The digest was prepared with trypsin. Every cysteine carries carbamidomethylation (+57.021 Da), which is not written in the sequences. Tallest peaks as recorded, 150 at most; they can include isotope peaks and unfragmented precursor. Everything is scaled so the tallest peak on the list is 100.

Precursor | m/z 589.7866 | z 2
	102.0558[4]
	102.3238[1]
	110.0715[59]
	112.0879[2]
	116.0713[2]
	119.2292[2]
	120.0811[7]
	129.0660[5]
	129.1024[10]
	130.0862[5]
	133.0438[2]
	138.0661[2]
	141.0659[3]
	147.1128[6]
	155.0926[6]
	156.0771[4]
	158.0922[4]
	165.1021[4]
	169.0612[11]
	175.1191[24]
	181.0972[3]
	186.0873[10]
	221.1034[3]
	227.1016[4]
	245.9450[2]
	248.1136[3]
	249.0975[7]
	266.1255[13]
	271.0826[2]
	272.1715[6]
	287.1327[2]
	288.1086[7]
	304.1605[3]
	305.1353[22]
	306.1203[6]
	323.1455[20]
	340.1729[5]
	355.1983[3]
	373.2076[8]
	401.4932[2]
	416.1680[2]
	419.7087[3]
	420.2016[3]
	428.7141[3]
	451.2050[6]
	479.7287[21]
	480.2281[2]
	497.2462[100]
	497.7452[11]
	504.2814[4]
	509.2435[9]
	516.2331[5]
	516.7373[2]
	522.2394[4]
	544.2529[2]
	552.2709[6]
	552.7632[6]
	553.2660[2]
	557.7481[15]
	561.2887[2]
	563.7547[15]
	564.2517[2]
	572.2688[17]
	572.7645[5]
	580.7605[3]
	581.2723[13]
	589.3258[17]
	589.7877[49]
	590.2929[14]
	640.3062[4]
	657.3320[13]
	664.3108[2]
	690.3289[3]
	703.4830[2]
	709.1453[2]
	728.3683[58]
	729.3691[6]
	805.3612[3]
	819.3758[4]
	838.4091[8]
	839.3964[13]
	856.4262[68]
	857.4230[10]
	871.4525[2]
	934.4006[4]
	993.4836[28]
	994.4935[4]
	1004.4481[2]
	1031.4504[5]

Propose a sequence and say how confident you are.
GQHQAH(ox)SLER [high]

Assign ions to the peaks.
imm(E) 102.0558
imm(H) 110.0715
imm(R-17) 112.0879
a2 158.0922
b2-17 169.0612
y1 175.1191
b2 186.0873
int. QH 266.1255
y2-17 287.1327
y2 304.1605
b3-18 305.1353
b3-17 306.1203
b3 323.1455
y7-18(2+) 419.7087
y7-17(2+) 420.2016
y7(2+) 428.7141
b4 451.2050
y8(2+) 497.2462
y8(2+) isotope 497.7452
y4 504.2814
b5 522.2394
y9-18(2+) 552.2709
y9-17(2+) 552.7632
y9-17(2+) isotope 553.2660
precursor-17(2+) 581.2723
precursor(2+) 589.7877
precursor(2+) isotope 590.2929
y5-17 640.3062
y5 657.3320
y6 728.3683
y6 isotope 729.3691
y7-18 838.4091
y7-17 839.3964
y7 856.4262
y7 isotope 857.4230
y8 993.4836
y8 isotope 994.4935
b9 1004.4481

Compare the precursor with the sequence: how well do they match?
The calculated m/z is 589.7867, so the error is -0.2 ppm.

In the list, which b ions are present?
b2, b3, b4, b5 and b9.

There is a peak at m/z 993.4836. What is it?
Identity of m/z 993.4836: y8 - the last 8 residues (HQAHSLER), charge 1+.